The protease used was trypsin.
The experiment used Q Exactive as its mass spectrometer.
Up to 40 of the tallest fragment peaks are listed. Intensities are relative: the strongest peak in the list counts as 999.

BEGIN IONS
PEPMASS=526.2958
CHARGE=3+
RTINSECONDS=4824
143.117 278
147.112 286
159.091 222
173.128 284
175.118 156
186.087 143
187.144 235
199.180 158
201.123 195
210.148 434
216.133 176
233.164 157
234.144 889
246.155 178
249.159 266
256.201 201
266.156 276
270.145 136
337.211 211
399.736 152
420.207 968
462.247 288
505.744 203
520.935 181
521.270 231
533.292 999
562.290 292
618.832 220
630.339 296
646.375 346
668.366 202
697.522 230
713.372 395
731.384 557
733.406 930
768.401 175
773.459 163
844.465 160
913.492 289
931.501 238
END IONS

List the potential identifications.
KFWPATLSILGESK
How sure: almost certain, 99%
Other candidates: nothing close

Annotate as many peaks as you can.
147.112	y_1
159.091	imm W
173.128	int(LS-CO)
201.123	int(LS)
216.133	y_2-H2O
234.144	y_2
270.145	int(PAT)
420.207	y_4
462.247	b_3
533.292	y_5
630.339	b_5
646.375	y_6
713.372	b_6-H2O
731.384	b_6
733.406	y_7
844.465	b_7
913.492	b_8-H2O
931.501	b_8